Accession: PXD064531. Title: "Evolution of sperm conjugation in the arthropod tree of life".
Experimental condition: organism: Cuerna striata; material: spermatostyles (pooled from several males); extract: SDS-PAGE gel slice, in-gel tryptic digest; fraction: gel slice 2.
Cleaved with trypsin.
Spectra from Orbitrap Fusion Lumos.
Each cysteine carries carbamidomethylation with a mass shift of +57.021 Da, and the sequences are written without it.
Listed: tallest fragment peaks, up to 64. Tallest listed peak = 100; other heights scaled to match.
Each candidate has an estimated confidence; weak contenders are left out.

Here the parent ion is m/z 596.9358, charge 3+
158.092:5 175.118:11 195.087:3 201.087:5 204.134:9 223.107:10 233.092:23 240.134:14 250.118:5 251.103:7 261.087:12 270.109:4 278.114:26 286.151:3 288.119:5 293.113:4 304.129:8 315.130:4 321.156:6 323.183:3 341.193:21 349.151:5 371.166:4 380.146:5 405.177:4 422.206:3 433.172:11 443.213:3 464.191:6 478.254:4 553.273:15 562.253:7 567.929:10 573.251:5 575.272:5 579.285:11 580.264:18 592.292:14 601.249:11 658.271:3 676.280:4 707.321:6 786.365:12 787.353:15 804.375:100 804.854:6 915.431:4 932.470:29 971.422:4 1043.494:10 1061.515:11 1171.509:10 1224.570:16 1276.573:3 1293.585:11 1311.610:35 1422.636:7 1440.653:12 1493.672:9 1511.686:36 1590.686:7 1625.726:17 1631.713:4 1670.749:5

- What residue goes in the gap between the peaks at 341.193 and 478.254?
  The spacing comes out at 137.061. That corresponds to histidine (H), residue mass 137.059.

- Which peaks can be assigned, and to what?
    195.087 internal HG
  201.087 internal AE
  204.134 y2+
  223.107 internal SY-CO
  233.092 internal SY-H2O
  250.118 a2+
  251.103 internal SY
  261.087 b2-NH3+
  270.109 internal AES-H2O
  278.114 b2+
  288.119 internal AES
  293.113 internal YE
  315.130 internal NAE
  321.156 a3+
  323.183 y3-H2O+
  341.193 y3+
  349.151 b3+
  380.146 internal ESY
  464.191 internal PDNH
  478.254 y4+
  575.272 y5-NH3+
  592.292 y5+
  601.249 internal PDNHH
  658.271 internal PDNHHG
  707.321 y6+
  786.365 y7-H2O+
  787.353 y7-NH3+
  804.375 y7+
  804.854 y14-NH3++
  932.470 y8+
  1043.494 y9-H2O+
  1061.515 y9+
  1224.570 y10+
  1311.610 y11+
  1422.636 y12-H2O+
  1440.653 y12+
  1493.672 y13-H2O+
  1511.686 y13+
  1625.726 y14+

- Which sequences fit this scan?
  #1 YNAESYEKPDNHHGK, 99%

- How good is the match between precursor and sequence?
  Theory gives m/z 596.9361; the error is then -0.4 ppm.